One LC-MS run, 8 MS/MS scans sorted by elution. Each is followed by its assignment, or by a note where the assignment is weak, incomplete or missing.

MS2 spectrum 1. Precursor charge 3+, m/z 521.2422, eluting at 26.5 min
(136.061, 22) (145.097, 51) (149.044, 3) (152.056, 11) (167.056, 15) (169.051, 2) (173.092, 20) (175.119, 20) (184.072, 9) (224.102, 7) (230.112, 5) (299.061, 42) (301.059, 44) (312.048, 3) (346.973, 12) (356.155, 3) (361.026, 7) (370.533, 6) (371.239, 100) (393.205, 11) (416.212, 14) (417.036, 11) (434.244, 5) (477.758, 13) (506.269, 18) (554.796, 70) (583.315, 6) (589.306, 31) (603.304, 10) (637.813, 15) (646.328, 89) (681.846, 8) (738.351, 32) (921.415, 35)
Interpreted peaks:
175.12 → y1
371.24 → y3
583.32 → y5
434.24 → y8^2
477.76 → y9^2
506.27 → y10^2
554.80 → y11^2
173.09 → b2
589.31 → y12-98^2
646.33 → y13-98^2
681.85 → y14-98^2
356.16 → b4-98
145.10 → a2
Candidates:
* TANS[Phospho]PGSGARPDPVR	99%
PTMs: phosphorylation on S4
Formula: C60H101N22O25P
Monoisotopic mass: 1560.7046 Da
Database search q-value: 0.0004
Protein: Probable ATP-dependent RNA helicase DDX10 (DDX10, Q13206)

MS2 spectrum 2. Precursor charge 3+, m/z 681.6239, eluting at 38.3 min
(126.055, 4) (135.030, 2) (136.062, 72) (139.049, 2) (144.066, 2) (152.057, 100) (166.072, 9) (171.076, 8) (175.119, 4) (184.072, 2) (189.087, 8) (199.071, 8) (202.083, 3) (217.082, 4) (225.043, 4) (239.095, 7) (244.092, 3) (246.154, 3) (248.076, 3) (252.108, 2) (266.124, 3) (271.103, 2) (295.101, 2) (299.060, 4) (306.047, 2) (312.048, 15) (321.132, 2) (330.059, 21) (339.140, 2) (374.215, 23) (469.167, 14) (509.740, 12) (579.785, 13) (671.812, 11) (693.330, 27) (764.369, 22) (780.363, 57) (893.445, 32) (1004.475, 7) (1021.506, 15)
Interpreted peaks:
175.12 → y1
246.15 → y2
374.22 → y3
693.33 → y6
780.36 → y7
893.45 → y8
1021.51 → y9
579.79 → y10^2
217.08 → b2
1004.48 → y9-17
671.81 → y12-17^2
764.37 → y14-98^2
199.07 → b2-18
189.09 → a2
184.07 → int(SN-18)
202.08 → int(SN)
244.09 → int(DQ)
252.11 → int(NH)
266.12 → int(HQ)
321.13 → int(SNH-18)
339.14 → int(SNH)
Candidates:
* ESSNS[Phospho]VSNHQLSGFDQAR	70%
* ESSNSVS[Phospho]NHQLSGFDQAR	25%
Protein: HBS1-like protein (HBS1L, Q9Y450)

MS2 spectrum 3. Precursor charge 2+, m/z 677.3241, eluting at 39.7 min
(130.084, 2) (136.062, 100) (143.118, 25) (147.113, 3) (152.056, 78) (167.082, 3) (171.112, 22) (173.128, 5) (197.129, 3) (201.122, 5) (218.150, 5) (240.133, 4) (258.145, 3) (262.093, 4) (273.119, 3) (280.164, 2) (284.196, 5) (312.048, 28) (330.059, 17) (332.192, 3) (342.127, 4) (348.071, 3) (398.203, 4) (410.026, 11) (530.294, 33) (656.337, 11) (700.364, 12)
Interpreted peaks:
147.11 → y1
218.15 → y2
332.19 → y3
530.29 → y5
171.11 → b2
284.20 → b3
130.08 → y1-17
201.12 → y2-17
700.36 → y7-98
143.12 → a2
240.13 → int(LSG-18)
258.15 → int(LSG)
273.12 → int(SGQ)
Candidates:
* GLLSGQTS[Phospho]PTNAK	75%
* GLLSGQT[Phospho]SPTNAK	15%
* GLLS[Phospho]GQTSPTNAK	5%
Protein: BLOC-1-related complex subunit 5 (BORCS5, Q969J3)

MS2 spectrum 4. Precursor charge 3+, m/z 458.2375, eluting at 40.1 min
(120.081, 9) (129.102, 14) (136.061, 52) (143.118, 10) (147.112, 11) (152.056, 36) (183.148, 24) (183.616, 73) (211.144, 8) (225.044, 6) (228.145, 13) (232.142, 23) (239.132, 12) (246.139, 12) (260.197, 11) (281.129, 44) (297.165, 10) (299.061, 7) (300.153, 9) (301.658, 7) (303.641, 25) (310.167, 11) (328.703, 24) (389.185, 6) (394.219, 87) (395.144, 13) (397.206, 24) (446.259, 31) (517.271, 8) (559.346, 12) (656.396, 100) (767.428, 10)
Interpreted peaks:
147.11 → y1
260.20 → y2
446.26 → y4
559.35 → y5
656.40 → y6
328.70 → y6^2
228.15 → b2
395.14 → b3
129.10 → y1-18
767.43 → y7-17
297.17 → b3-98
394.22 → b4-98
246.14 → b5-98^2
310.17 → b6-98^2
183.15 → int(PL-28)
211.14 → int(PL)
300.15 → int(LGE)
397.21 → int(PLGE)
Candidates:
* ARS[Phospho]PPQPLGELK	99%
PTMs: phosphorylation on S3
Formula: C57H98N17O20P
Monoisotopic mass: 1371.6912 Da
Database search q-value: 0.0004
Protein: Uncharacterized protein MISP3 (MISP3, Q96FF7)

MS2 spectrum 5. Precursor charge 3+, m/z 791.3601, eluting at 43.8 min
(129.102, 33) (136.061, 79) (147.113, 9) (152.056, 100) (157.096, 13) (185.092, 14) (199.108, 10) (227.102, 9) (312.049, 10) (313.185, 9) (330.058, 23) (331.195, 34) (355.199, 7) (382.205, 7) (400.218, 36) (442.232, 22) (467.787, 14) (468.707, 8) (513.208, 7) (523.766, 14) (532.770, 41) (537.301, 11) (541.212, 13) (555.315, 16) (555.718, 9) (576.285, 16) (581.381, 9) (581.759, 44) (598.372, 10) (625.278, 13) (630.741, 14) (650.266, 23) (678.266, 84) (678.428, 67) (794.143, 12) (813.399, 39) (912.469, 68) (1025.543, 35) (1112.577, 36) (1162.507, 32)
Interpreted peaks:
147.11 → y1
331.20 → y3
630.74 → y11^2
185.09 → b2
442.23 → b4
555.32 → b5
813.40 → b7
912.47 → b8
1025.54 → b9
1112.58 → b10
129.10 → y1-18
313.19 → y3-18
400.22 → y4-98
468.71 → y9-98^2
1162.51 → y11-98
581.76 → y11-98^2
625.28 → y12-98^2
537.30 → b5-18
157.10 → a2
199.11 → int(PE-28)
227.10 → int(PE)
355.20 → int(PEK)
Candidates:
* SPEKIEEVLSPEGS[Phospho]PSKS[Phospho]PSK	70%
* SPEKIEEVLSPEGSPS[Phospho]KS[Phospho]PSK	20%
Protein: Gamma-adducin (ADD3, Q9UEY8)

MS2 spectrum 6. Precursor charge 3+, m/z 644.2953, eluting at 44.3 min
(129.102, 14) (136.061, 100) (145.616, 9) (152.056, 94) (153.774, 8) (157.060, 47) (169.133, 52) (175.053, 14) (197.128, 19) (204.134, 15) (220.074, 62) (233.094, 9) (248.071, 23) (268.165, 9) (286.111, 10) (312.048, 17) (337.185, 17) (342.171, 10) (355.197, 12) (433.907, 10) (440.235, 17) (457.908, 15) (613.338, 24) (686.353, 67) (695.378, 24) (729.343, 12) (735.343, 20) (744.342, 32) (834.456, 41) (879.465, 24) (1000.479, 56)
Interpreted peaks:
204.13 → y2
695.38 → y7
879.47 → y9
440.24 → y9^2
744.34 → y15^2
248.07 → b2
129.10 → y1-18
735.34 → y15-18^2
220.07 → a2
268.17 → int(PGL)
355.20 → int(PGLS)
Candidates:
* C[Carbamidomethyl]SPVPGLSSS[Phospho]PSGSPLHGK	50%
* C[Carbamidomethyl]SPVPGLS[Phospho]SSPSGSPLHGK	20%
* C[Carbamidomethyl]SPVPGLSS[Phospho]SPSGSPLHGK	15%
Protein: BCAS3 microtubule associated cell migration factor (BCAS3, Q9H6U6)

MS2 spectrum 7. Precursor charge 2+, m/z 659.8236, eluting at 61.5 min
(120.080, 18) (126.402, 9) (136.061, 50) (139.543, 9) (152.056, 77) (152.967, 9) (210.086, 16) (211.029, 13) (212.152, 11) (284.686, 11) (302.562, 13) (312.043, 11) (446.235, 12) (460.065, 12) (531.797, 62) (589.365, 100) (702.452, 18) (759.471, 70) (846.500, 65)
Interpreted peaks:
589.37 → y5
702.45 → y6
759.47 → y7
846.50 → y8
531.80 → y10-98^2
120.08 → immonium F
Candidates:
* ASS[Phospho]FSGISILTR	60%
* AS[Phospho]SFSGISILTR	30%
Protein: R3H domain-containing protein 2 (R3HDM2, Q9Y2K5)

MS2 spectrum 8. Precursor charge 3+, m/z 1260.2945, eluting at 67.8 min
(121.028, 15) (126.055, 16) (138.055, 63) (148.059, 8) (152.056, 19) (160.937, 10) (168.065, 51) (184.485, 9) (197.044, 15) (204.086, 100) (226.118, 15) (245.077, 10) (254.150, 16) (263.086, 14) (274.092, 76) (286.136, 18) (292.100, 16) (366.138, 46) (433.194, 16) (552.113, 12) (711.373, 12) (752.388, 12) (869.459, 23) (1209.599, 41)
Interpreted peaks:
148.06 → y1
263.09 → y2
433.19 → y4
869.46 → b8
245.08 → y2-18
254.15 → b3-18
1209.60 → b12-98
Candidates:
* LSAAPC[Carbamidomethyl]IRPSSS[Phospho]PPTVAPASASLPQPILSNQGILGDE	35%
* LSAAPC[Carbamidomethyl]IRPSS[Phospho]SPPTVAPASASLPQPILSNQGILGDE	10%
* LSAAPC[Carbamidomethyl]IRPS[Phospho]SSPPTVAPASASLPQPILSNQGILGDE	10%
* none of these	45%

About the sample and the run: The sample comes from Homo sapiens. Sample details: material: cancer cell line. The proteins underwent trypsin digestion. The peptides were measured on Q Exactive Plus.